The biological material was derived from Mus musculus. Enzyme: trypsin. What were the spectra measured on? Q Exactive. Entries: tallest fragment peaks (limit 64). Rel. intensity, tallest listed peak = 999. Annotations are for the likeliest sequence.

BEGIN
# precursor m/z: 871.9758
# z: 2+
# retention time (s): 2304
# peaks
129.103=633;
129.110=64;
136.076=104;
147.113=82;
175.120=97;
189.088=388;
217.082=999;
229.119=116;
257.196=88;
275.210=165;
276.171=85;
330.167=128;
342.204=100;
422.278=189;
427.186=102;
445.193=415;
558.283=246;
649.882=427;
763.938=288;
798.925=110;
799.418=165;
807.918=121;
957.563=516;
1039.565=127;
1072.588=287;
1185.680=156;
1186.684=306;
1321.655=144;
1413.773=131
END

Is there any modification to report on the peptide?
None.

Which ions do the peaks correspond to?
147.11	y1
275.21	y2
422.28	y3
957.56	y7
1072.59	y8
1185.68	y9
649.88	y10^2+
1413.77	y11
763.94	y12^2+
217.08	b2
330.17	b3
445.19	b4
558.28	b5
798.93	b13^2+
129.10	y1-H2O
257.20	y2-H2O
427.19	b4-H2O
189.09	a2
229.12	int. ID
276.17	int. FK
342.20	int. IDL

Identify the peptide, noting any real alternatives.
  SEIDLLDIRHEFKK (prob. 0.99)

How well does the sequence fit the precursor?
Theory gives m/z 871.9754; the error is then +0.4 ppm.

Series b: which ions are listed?
b2, b3, b4, b5 and b13.

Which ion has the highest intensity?
m/z: 217.082 | Ion: b2 | Description: the first 2 residues (SE), charge 1+